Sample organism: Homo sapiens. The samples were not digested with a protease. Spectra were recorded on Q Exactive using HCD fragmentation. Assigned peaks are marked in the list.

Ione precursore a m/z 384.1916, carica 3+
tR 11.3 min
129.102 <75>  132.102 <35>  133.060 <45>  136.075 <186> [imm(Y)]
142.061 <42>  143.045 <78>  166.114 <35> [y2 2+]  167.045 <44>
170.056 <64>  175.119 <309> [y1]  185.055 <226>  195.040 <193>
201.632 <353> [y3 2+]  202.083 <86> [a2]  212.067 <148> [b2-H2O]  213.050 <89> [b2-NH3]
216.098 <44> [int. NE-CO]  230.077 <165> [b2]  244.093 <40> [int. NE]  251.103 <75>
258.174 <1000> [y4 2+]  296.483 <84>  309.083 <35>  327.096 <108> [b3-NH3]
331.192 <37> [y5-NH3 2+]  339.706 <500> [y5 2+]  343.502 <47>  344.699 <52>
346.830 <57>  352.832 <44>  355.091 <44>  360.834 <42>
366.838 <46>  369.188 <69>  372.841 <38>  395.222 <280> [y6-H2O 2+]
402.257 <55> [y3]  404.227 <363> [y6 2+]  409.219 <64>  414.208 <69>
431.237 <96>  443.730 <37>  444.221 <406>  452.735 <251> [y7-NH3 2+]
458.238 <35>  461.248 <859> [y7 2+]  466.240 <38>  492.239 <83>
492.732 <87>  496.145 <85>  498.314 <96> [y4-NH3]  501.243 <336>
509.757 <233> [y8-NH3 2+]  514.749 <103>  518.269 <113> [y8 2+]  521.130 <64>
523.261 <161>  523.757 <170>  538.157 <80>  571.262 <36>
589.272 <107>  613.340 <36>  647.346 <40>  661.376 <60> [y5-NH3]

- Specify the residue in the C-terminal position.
  Arginine, R.

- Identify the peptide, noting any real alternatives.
  DNNEYIARR
Probability correct: 0.99

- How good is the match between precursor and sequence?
  Error in ppm: +0.2 (calculated m/z 384.1915).

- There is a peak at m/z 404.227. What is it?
  m/z 404.227 represents y6 2+, namely the last 6 residues (EYIARR), charge 2+.

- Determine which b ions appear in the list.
  b2.

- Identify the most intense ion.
  m/z 258.174 is due to y4 2+, that is, the last 4 residues (IARR), charge 2+.